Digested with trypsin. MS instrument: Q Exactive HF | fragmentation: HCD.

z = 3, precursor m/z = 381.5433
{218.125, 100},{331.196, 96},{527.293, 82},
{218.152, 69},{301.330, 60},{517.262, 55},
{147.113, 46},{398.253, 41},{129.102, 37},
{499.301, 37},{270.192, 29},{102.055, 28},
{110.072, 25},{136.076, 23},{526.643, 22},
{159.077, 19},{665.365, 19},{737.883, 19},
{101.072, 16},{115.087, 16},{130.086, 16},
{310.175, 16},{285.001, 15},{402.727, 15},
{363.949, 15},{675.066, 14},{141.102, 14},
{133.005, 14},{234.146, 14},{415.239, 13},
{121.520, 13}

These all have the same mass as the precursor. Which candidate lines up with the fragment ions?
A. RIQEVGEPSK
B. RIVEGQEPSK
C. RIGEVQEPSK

It is A, RIQEVGEPSK. Tally of matched b and y ions: 7 for A, 4 for B and 4 for C.

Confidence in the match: 99%
Assigned peaks: 101.07 -> imm. Q | 102.06 -> imm. E | 129.10 -> y1-H2O | 130.09 -> y1-NH3 | 147.11 -> y1 | 234.15 -> y2 | 270.19 -> b2 | 331.20 -> y3 | 398.25 -> b3 | 499.30 -> a4 | 517.26 -> y5 | 527.29 -> b4 | 665.37 -> b6-H2O